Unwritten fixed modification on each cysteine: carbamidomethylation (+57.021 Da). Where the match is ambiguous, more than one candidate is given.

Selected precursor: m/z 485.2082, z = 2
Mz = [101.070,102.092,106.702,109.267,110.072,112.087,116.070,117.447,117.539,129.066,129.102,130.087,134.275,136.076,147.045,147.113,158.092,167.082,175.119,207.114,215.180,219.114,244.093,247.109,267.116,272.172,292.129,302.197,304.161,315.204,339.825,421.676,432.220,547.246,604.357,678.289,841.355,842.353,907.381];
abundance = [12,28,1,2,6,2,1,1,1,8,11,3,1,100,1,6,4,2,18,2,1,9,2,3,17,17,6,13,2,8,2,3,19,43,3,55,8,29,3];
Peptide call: GAYMDQER
Est. probability: 0.99
Modifications: none; Elemental formula: C39H60N12O15S; Intensity explained: 61%; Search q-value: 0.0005; Protein: Proline dehydrogenase 1, mitochondrial (slgA, Q04499); Measured neutral mass: 968.402 Da; Residues whose order the peaks leave open: G1-A2
Labelled peaks: 175.119 is y1 | 304.161 is y2 | 432.220 is y3 | 547.246 is y4 | 678.289 is y5 | 841.355 is y6 | 129.066 is b2 | 292.129 is b3 | 158.092 is y1-NH3 | 101.070 is a2 | 244.093 is internal-DQ | 112.087 is Imm-R-NH3 | 136.076 is Imm-Y

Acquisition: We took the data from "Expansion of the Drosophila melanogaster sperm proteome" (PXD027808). Species of origin: Drosophila melanogaster. The sample: strain: w1118; material: sperm from seminal vesicles; time: 7 days old; medium: cornmeal medium. Peptides were produced with trypsin as the protease. Mass spectrometer: Q Exactive.